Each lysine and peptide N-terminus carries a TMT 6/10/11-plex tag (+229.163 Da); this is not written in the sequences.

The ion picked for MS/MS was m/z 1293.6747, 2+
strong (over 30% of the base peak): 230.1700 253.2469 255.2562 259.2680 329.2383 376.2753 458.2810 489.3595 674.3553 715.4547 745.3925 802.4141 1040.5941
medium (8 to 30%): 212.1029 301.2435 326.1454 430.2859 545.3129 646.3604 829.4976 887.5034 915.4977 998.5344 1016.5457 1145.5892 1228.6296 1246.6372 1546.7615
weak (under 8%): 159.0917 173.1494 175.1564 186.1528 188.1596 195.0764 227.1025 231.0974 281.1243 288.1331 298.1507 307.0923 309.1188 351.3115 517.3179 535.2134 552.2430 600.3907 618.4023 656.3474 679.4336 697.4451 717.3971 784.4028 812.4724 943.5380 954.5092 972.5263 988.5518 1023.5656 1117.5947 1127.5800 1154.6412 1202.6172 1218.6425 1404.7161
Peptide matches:
- VESEAGLTETWNPNNPELK (0.99)
Mods: only the fixed ones; Elemental formula: C108[13C]8H182N26[15N]2O38; Precursor error: -1.2 ppm; Explained intensity: 75%; Bonds covered: 18 of 18; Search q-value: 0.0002; Residues the ladder does not order: none
Fragment assignments:
- 230.1700: cleaved tag
- 715.4547: y4
- 674.3553: b4
- 802.4141: b6
- 376.2753: y1
- 1040.5941: y7
- 458.2810: b2
- 489.3595: y2
- 745.3925: b5
- 329.2383: b1
- 915.4977: b7
- 646.3604: a4
- 301.2435: a1
- 545.3129: b3
- 1016.5457: b8
- 1145.5892: b9
- 829.4976: y5
- 887.5034: a7
- 326.1454: internal-NPN
- 1246.6372: b10
- 212.1029: internal-NP
- 1228.6296: b10-H2O
- 1546.7615: b12
- 430.2859: a2
- 998.5344: b8-H2O
- 159.0917: W immonium
- 517.3179: a3
- 1127.5800: b9-H2O
- 618.4023: y3
- 227.1025: internal-PE
- 717.3971: a5
- 1023.5656: y7-NH3
- 1154.6412: y8
- 656.3474: b4-H2O
- 812.4724: y5-NH3
- 943.5380: y6
- 552.2430: internal-PNNPE
- 697.4451: y4-H2O
- 600.3907: y3-H2O
- 784.4028: b6-H2O
- 288.1331: internal-TW
- 988.5518: a8
- 1117.5947: a9
- 231.0974: internal-TE
- 1218.6425: a10

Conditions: Sample origin: Lathyrus oleraceus subsp. oleraceus. Sample conditions: material: seed protein isolate. Peptides were produced with trypsin as the protease. What were the spectra measured on? Q Exactive.